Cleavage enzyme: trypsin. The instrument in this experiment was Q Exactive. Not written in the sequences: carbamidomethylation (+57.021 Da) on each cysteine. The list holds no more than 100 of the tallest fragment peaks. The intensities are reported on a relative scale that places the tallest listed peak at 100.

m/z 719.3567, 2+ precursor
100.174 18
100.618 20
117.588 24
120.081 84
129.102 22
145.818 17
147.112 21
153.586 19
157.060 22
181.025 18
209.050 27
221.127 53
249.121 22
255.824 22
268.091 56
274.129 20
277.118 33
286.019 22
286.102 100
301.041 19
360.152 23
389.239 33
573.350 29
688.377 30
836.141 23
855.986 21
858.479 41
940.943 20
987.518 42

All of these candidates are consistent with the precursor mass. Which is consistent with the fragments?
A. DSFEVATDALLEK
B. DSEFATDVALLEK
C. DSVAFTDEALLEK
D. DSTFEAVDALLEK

Selected: D, DSTFEAVDALLEK. Matched b and y ions: 4 for A, 3 for B, 3 for C and 6 for D.

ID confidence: near certain
Peak annotations:
| m/z | ion |
|---|---|
| 120.081 | Imm-F |
| 129.102 | y1-H2O |
| 147.112 | y1 |
| 249.121 | TF internal |
| 286.102 | b3-H2O |
| 389.239 | y3 |
| 573.350 | y5 |
| 688.377 | y6 |
| 858.479 | y8 |
| 987.518 | y9 |